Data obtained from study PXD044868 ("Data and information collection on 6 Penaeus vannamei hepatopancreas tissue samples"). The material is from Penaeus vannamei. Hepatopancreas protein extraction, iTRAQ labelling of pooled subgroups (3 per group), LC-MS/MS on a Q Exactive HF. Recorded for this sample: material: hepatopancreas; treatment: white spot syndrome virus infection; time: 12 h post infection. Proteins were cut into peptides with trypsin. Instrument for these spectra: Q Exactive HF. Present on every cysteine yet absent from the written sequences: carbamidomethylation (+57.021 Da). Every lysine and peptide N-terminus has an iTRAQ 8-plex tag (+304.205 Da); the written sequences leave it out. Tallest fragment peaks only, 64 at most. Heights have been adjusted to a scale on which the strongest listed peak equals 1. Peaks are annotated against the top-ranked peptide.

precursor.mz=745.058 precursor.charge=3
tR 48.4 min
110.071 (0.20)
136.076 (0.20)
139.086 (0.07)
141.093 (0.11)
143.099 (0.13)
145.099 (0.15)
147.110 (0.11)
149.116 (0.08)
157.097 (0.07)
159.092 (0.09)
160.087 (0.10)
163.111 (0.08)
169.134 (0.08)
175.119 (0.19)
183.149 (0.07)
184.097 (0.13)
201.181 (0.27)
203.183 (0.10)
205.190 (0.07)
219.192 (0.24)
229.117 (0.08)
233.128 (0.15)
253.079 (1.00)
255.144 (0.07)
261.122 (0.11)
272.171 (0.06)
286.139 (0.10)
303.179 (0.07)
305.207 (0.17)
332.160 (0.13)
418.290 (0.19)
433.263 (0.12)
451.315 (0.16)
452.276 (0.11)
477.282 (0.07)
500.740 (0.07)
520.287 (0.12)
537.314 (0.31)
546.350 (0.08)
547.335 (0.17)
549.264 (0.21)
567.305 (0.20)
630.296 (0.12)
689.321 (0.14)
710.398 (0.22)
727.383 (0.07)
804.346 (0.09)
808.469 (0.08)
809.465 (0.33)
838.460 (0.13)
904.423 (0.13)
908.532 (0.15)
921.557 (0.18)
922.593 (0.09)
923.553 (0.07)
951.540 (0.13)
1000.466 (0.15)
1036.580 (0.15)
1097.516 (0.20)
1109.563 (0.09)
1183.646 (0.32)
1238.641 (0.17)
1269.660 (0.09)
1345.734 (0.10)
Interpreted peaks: imm Y = 136.08, y1 = 175.12, y2 = 303.18, b1 = 418.29, y9^2 = 500.74, b2 = 547.34, y10^2 = 549.26, y6 = 689.32, b3 = 710.40, y7 = 804.35, b4 = 809.47, b5 = 908.53, y9 = 1000.47, y10 = 1097.52
Ranked matches: {"IEYVVIDPPVDGEAEQR": "very strong, 99%"}
Modified residues: only the fixed ones
Explained intensity: 25%
Bond coverage: 11 of 16